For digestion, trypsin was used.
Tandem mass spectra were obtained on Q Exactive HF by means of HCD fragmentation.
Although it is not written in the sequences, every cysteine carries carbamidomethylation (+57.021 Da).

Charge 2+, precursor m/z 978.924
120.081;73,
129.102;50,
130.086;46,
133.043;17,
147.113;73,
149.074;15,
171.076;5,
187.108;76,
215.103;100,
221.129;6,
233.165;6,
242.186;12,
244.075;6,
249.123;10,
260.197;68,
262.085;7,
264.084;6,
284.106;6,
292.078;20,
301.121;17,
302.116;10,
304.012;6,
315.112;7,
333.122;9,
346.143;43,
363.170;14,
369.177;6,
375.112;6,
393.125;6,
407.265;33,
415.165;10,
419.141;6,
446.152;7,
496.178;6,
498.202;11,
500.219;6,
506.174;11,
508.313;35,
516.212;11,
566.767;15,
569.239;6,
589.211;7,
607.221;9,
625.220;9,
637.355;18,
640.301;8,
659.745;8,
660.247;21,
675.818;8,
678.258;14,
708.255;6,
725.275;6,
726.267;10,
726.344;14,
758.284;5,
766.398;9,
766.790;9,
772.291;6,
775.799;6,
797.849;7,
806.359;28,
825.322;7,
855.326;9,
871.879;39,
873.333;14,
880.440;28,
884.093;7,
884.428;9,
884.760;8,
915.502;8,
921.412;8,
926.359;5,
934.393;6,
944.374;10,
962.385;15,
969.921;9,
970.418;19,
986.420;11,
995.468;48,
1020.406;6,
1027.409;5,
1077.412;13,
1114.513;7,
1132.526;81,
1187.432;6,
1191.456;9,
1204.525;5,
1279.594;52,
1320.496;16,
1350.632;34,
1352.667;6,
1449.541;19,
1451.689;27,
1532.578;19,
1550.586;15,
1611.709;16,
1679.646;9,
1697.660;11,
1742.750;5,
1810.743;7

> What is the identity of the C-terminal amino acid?
Lysine, i.e. K.

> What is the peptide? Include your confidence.
DVMCTAFHDNEETFLK
Confidence in the match: 99%

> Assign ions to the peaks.
120.081 = imm F, 129.102 = y1-H2O, 130.086 = y1-NH3, 133.043 = imm C(cam), 147.113 = y1, 187.108 = a2, 215.103 = b2, 221.129 = internal TF-CO, 242.186 = y2-H2O, 244.075 = internal CT-H2O, 249.123 = internal TF, 260.197 = y2, 262.085 = internal CT, 264.084 = internal MC-CO, 292.078 = internal MC, 315.112 = internal CTA-H2O, 333.122 = internal CTA, 346.143 = b3, 393.125 = internal MCT, 407.265 = y3, 496.178 = internal HDNE, 506.174 = b4, 508.313 = y4, 566.767 = y9 2+, 589.211 = b5-H2O, 607.221 = b5, 637.355 = y5, 640.301 = y10 2+, 660.247 = b6-H2O, 675.818 = y11 2+, 678.258 = b6, 725.275 = b12 2+, 726.344 = y12 2+, 766.398 = y6, 766.790 = b13-H2O 2+, 775.799 = b13 2+, 797.849 = y13-NH3 2+, 806.359 = y13 2+, 825.322 = b7, 871.879 = y14 2+, 880.440 = y7, 921.412 = y15 2+, 934.393 = a8, 944.374 = b8-H2O, 962.385 = b8, 969.921 = precursor-H2O 2+, 970.418 = precursor-NH3 2+, 995.468 = y8, 1077.412 = b9, 1114.513 = y9-H2O, 1132.526 = y9, 1191.456 = b10, 1279.594 = y10, 1320.496 = b11, 1350.632 = y11, 1449.541 = b12, 1451.689 = y12, 1532.578 = b13-H2O, 1550.586 = b13, 1611.709 = y13, 1679.646 = b14-H2O, 1697.660 = b14, 1742.750 = y14, 1810.743 = b15

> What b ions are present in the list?
b2, b3, b4, b5, b6, b7, b8, b9, b10, b11, b12, b13, b14 and b15.